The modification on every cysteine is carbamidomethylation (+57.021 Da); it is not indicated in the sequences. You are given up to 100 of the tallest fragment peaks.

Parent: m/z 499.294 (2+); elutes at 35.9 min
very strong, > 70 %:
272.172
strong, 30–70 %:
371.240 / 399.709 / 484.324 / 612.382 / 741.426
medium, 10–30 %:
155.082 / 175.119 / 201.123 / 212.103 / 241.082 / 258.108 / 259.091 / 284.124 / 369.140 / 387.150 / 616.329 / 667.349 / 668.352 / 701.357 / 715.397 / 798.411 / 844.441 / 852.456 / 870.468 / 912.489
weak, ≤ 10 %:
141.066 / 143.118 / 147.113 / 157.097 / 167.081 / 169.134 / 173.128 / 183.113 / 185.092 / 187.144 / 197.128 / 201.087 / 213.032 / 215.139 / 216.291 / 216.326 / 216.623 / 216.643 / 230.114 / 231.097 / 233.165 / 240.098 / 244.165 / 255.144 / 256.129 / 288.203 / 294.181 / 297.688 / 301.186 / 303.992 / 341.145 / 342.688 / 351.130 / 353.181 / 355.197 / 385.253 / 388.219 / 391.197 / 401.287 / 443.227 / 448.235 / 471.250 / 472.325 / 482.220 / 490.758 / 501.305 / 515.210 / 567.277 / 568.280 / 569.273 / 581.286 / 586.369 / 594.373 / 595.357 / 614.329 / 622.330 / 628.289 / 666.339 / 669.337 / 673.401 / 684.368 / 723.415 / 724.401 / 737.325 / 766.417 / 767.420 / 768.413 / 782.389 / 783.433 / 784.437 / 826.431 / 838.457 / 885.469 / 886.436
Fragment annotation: -
Best match: no peptide assigned

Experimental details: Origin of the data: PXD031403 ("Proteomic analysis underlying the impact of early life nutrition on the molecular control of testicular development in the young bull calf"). The biological material was derived from Bos taurus. Conditions of this sample: material: testes parenchyma. Protein cleavage by trypsin. Tandem mass spectra were obtained on Q Exactive by means of HCD fragmentation.